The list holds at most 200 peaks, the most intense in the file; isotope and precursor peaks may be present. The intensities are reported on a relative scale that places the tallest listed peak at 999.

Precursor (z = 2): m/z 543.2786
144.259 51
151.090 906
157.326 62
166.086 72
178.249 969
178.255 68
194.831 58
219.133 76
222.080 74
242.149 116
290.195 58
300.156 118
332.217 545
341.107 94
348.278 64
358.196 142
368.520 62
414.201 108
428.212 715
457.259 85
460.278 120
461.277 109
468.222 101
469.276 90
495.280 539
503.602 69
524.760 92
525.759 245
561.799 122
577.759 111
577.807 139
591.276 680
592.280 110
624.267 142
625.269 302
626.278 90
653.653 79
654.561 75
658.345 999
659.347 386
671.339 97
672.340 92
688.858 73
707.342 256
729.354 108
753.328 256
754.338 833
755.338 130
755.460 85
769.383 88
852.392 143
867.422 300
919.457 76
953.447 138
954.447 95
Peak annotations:
y2	219.133
y3	332.217
y4	495.280
y5	658.345
b3	300.156
b4	428.212
b5	591.276
b6	754.338
b7	867.422
LQ internal	242.149
b5 isotope	592.280
y5 isotope	659.347
b6 isotope	755.338
Candidates, best first:
#1 GELQYYLSL, 99%
Elemental formula: C51H76N10O16; Intensity explained: 47%; Backbone bonds with an ion: 5 of 8; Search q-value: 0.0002; Protein match: U5 small nuclear ribonucleoprotein 200 kDa helicase (SNRNP200, O75643); Residues: 874-882; Species: Homo sapiens; Observed mass: 1084.543 Da; Residues whose order the peaks leave open: G1-L3, S8-L9

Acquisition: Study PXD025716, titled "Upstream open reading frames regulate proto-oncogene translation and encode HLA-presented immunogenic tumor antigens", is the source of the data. The sample is from Homo sapiens. Sample details: material: CD34-enriched hematopoietic progenitor cells from mobilized blood; clinical group: benign (no hematological malignancy); extract: HLA class I peptides (W6/32 immunoaffinity); method: nano-LC-MS/MS, Orbitrap Fusion Lumos, CID, positive. Digestion protocol: none (no protease). Which fragmentation method? CID.